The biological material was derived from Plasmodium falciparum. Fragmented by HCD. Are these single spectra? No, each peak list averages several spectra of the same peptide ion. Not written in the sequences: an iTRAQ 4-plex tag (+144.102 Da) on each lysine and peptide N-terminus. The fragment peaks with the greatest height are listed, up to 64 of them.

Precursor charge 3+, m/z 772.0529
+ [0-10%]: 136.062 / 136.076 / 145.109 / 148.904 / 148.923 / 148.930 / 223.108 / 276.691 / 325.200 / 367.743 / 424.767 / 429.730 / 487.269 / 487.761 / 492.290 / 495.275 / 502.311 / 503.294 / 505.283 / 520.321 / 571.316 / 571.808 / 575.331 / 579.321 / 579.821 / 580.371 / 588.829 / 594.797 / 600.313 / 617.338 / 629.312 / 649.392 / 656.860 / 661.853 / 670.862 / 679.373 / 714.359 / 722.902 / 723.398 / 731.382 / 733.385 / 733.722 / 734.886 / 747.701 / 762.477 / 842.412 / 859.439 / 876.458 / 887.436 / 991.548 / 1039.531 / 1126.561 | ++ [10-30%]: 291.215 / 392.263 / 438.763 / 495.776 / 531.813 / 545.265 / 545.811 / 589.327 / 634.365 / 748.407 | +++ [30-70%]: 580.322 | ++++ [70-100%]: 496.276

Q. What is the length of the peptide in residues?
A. The peptide has 15 residues.

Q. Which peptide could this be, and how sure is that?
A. YKS(ph)LNDVSYQNNQTK
Confidence in the match: 0.99
Close rivals: none

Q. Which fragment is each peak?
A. 496.28: b6-H3PO4(2+), 392.26: y2, 589.33: b8-H3PO4(2+), 748.41: y5, 634.37: y4, 291.22: y1, 545.81: b7-H3PO4(2+), 545.27: b6(2+), 438.76: b5-H3PO4(2+), 503.29: y3-NH3, 859.44: y6-NH3, 876.46: y6, 731.38: y5-NH3, 629.31: b8-H2O(2+), 136.08: Imm-Y, 991.55: b6-H3PO4, 145.11: whole tag, 502.31: y3-H2O, 520.32: y3, 325.20: b3-H3PO4(2+), 734.89: b10-H3PO4(2+), 580.37: b2, 649.39: b3-H3PO4, 670.86: b9-H3PO4(2+), 617.34: y4-NH3, 594.80: b7(2+), 1126.56: y8, 429.73: y6-H2O(2+), 1039.53: y7, 762.48: b4-H3PO4

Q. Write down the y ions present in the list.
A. y1, y2, y3, y4, y5, y6, y7 and y8.

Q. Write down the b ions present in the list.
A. b2, b6 and b7.

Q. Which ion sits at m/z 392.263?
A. The signal at m/z 392.263 is annotated y2: the last 2 residues (TK), charge 1+.